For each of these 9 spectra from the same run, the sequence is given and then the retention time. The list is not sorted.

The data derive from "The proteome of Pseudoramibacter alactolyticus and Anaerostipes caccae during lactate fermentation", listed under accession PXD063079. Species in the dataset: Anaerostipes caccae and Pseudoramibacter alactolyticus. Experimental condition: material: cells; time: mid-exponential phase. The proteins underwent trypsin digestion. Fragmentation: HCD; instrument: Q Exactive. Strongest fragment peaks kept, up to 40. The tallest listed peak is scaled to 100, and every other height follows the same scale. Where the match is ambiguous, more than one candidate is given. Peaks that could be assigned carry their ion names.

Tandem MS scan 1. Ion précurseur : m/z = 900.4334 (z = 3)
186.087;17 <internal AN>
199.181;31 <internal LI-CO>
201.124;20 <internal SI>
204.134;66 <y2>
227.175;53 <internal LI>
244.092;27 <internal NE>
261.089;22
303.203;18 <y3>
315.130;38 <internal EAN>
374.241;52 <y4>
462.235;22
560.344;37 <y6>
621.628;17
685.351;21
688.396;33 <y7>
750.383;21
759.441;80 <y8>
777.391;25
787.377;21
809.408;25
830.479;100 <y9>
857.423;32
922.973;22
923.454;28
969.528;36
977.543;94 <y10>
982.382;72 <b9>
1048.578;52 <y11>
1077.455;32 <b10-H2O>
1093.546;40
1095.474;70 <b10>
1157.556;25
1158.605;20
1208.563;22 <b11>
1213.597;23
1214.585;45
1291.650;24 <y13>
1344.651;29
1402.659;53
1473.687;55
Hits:
1) TGMSIDDFDLIEANEAFAAQSVAVGK: 99%
Elution time: 65.7 minutes

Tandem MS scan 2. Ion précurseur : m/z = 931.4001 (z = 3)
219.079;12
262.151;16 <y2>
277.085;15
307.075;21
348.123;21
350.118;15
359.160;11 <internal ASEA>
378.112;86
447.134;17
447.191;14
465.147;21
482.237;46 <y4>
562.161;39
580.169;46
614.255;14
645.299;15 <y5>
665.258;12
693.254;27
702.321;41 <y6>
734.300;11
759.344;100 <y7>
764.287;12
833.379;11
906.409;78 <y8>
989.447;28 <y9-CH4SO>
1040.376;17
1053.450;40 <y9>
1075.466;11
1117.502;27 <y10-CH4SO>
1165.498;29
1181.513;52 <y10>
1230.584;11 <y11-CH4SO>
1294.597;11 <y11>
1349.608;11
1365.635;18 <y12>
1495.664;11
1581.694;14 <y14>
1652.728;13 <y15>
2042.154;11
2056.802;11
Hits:
1) C[Carbamidomethyl]YASDIAMEVASEAIQM[Oxidation]FGGYGYSR: 90%
Elution time: 85.8 minutes

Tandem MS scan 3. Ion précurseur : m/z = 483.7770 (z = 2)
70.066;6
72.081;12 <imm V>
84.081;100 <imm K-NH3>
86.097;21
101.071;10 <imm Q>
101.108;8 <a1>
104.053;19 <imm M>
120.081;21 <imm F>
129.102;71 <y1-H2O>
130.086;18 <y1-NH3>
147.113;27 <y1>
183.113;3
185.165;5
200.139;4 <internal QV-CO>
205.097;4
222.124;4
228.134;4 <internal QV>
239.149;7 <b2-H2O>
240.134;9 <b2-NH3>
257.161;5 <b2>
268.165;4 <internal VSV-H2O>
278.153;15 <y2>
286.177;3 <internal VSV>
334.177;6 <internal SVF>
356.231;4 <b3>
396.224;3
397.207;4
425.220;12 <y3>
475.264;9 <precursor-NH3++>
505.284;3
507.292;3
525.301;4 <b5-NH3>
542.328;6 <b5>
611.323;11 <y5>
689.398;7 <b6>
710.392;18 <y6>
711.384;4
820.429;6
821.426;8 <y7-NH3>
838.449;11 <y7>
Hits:
1) KQVSVFMK: 99%
Elution time: 18.3 minutes

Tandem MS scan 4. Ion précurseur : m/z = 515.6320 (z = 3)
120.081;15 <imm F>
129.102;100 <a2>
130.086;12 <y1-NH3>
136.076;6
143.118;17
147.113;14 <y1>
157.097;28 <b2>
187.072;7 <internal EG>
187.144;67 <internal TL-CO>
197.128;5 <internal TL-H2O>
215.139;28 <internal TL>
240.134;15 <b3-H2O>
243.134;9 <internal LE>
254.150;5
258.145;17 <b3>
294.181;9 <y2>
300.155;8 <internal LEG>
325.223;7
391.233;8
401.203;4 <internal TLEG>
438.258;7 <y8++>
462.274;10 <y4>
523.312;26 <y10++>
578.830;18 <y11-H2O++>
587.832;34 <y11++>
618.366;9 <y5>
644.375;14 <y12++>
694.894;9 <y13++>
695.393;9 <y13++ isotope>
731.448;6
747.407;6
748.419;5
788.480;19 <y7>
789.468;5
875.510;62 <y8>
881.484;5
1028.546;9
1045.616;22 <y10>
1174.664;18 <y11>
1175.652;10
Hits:
1) GVTLEGISGLRPAFK: 99%
Elution time: 42.8 minutes

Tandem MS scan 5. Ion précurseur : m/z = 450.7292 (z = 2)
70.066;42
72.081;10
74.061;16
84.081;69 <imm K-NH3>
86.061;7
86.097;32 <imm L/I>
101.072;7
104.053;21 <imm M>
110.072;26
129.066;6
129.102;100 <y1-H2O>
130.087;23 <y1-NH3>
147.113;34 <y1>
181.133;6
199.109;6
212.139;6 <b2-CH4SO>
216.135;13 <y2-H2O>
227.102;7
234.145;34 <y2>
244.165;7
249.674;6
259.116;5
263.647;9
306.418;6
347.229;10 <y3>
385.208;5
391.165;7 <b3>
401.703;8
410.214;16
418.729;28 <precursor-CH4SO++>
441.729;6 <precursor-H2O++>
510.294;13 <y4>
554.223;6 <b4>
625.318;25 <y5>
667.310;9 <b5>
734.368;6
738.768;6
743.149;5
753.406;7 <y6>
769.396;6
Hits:
1) M[Oxidation]KDYLSK: 99%
Elution time: 16.7 minutes

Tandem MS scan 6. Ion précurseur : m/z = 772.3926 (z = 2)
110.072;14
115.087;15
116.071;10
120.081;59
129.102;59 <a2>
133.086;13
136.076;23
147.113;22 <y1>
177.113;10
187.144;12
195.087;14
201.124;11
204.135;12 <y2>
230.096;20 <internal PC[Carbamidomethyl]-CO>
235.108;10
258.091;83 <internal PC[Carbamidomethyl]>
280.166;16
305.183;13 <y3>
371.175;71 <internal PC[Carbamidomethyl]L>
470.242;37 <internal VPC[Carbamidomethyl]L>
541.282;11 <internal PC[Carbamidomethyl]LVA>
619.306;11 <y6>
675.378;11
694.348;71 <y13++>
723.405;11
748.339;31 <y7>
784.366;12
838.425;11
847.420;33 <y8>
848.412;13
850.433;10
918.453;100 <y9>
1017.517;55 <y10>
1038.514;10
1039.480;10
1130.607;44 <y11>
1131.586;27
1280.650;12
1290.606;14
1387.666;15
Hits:
1) GVPC[Carbamidomethyl]LVAVEQDATGK: 99%
Elution time: 38.6 minutes

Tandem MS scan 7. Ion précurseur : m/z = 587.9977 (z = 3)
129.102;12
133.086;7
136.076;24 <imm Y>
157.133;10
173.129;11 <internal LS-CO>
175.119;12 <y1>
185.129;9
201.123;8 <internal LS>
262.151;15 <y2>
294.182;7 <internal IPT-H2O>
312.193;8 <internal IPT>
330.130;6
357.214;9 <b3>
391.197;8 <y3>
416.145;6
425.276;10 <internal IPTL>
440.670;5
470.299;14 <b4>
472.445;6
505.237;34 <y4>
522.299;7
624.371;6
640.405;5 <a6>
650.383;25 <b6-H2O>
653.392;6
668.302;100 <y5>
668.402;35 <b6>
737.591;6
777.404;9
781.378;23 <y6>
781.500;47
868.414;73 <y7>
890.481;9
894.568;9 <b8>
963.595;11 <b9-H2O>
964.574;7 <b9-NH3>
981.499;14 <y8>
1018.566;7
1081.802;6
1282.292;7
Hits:
1) KLDIPTLLSLYNESR: 99%
Elution time: 57.6 minutes

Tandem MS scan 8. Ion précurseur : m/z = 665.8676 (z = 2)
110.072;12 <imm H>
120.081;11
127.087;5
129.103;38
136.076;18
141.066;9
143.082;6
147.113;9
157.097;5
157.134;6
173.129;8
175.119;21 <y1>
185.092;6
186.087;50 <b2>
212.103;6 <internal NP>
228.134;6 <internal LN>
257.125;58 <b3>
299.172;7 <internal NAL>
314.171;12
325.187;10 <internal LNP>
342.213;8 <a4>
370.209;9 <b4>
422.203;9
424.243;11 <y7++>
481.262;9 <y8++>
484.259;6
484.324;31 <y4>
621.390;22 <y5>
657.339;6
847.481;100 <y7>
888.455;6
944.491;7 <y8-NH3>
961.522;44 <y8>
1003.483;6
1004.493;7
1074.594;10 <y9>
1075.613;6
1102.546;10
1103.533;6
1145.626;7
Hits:
1) ANALNPEHPVLR: 99%
Elution time: 20.1 minutes

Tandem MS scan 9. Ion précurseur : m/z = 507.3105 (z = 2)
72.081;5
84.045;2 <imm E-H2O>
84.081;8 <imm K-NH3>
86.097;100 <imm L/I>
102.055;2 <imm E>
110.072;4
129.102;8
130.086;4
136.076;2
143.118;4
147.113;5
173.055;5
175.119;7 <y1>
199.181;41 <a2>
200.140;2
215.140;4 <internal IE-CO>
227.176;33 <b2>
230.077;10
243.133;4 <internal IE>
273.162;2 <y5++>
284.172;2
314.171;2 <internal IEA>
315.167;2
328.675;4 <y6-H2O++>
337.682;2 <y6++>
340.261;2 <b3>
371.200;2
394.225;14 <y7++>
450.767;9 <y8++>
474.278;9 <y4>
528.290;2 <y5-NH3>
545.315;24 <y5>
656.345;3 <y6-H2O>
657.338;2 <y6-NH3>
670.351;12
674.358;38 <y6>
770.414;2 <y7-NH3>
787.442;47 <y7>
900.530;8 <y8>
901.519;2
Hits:
1) ILIEAGNKR: 99%
Elution time: 17.0 minutes